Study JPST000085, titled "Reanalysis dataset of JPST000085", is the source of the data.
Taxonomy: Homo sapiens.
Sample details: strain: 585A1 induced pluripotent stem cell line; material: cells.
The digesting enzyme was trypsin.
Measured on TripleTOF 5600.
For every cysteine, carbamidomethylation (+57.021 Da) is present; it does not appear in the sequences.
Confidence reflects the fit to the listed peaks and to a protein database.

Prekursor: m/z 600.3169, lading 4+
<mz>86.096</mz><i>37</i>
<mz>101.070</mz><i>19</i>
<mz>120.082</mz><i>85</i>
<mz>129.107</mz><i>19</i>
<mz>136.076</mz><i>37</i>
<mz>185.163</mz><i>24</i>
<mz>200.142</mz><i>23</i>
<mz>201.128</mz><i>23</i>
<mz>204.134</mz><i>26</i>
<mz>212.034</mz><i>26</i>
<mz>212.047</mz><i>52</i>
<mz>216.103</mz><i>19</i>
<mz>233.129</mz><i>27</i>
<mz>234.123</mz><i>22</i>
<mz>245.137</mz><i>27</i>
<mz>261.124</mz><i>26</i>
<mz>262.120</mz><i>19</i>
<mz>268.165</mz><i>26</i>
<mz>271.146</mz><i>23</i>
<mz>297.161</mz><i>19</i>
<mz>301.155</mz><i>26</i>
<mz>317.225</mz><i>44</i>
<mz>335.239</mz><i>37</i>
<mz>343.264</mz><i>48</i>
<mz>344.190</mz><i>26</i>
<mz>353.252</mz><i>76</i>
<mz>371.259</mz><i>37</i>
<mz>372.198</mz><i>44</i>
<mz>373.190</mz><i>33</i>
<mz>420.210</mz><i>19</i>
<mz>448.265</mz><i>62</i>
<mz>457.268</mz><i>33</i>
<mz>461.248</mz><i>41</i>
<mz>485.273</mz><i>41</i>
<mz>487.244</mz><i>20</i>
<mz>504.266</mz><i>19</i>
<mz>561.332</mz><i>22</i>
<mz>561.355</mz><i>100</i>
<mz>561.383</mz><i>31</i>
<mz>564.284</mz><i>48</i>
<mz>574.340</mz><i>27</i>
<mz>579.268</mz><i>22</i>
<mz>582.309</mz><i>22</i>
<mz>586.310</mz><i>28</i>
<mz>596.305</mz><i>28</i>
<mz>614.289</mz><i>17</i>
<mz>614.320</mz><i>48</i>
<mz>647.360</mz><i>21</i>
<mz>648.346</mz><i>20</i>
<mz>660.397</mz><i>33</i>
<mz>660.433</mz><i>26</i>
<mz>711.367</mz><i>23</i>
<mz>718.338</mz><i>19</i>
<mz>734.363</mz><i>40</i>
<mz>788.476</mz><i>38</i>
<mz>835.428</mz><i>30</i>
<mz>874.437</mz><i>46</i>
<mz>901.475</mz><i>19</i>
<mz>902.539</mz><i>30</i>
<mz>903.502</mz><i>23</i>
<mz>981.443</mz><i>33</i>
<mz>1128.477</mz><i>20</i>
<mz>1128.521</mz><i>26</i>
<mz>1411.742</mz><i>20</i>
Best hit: TAQAIEPYITNFFNQVLMLGK [90%]
Modifications: none
Chemical formula: C111H172N26O31S
Error: -0.7 ppm
Cleavages seen: 10 of 20
Organism: Homo sapiens
Neutral mass: 2397.238 Da
Residues whose order the peaks leave open: T1-Q3, A4-I5, T10-N14, Q15-V16, M18-L19, G20-K21
Peak annotations:
<mz>86.096</mz><i>37</i> = immonium L/I
<mz>101.070</mz><i>19</i> = immonium Q
<mz>120.082</mz><i>85</i> = immonium F
<mz>129.107</mz><i>19</i> = ?
<mz>136.076</mz><i>37</i> = immonium Y
<mz>185.163</mz><i>24</i> = ?
<mz>200.142</mz><i>23</i> = ?
<mz>201.128</mz><i>23</i> = ?
<mz>204.134</mz><i>26</i> = y2+
<mz>212.034</mz><i>26</i> = ?
<mz>212.047</mz><i>52</i> = ?
<mz>216.103</mz><i>19</i> = ?
<mz>233.129</mz><i>27</i> = ?
<mz>234.123</mz><i>22</i> = ?
<mz>245.137</mz><i>27</i> = ?
<mz>261.124</mz><i>26</i> = ?
<mz>262.120</mz><i>19</i> = ?
<mz>268.165</mz><i>26</i> = ?
<mz>271.146</mz><i>23</i> = ?
<mz>297.161</mz><i>19</i> = ?
<mz>301.155</mz><i>26</i> = b3+
<mz>317.225</mz><i>44</i> = ?
<mz>335.239</mz><i>37</i> = ?
<mz>343.264</mz><i>48</i> = ?
<mz>344.190</mz><i>26</i> = ?
<mz>353.252</mz><i>76</i> = ?
<mz>371.259</mz><i>37</i> = ?
<mz>372.198</mz><i>44</i> = ?
<mz>373.190</mz><i>33</i> = ?
<mz>420.210</mz><i>19</i> = ?
<mz>448.265</mz><i>62</i> = y4+
<mz>457.268</mz><i>33</i> = ?
<mz>461.248</mz><i>41</i> = ?
<mz>485.273</mz><i>41</i> = b5+
<mz>487.244</mz><i>20</i> = ?
<mz>504.266</mz><i>19</i> = ?
<mz>561.332</mz><i>22</i> = y5+
<mz>561.355</mz><i>100</i> = ?
<mz>561.383</mz><i>31</i> = ?
<mz>564.284</mz><i>48</i> = ?
<mz>574.340</mz><i>27</i> = ?
<mz>579.268</mz><i>22</i> = ?
<mz>582.309</mz><i>22</i> = ?
<mz>586.310</mz><i>28</i> = ?
<mz>596.305</mz><i>28</i> = b6-H2O+
<mz>614.289</mz><i>17</i> = ?
<mz>614.320</mz><i>48</i> = b6+
<mz>647.360</mz><i>21</i> = ?
<mz>648.346</mz><i>20</i> = ?
<mz>660.397</mz><i>33</i> = ?
<mz>660.433</mz><i>26</i> = ?
<mz>711.367</mz><i>23</i> = b7+
<mz>718.338</mz><i>19</i> = ?
<mz>734.363</mz><i>40</i> = ?
<mz>788.476</mz><i>38</i> = y7+
<mz>835.428</mz><i>30</i> = y14-H2O++
<mz>874.437</mz><i>46</i> = b8+
<mz>901.475</mz><i>19</i> = ?
<mz>902.539</mz><i>30</i> = ?
<mz>903.502</mz><i>23</i> = ?
<mz>981.443</mz><i>33</i> = ?
<mz>1128.477</mz><i>20</i> = ?
<mz>1128.521</mz><i>26</i> = ?
<mz>1411.742</mz><i>20</i> = y12+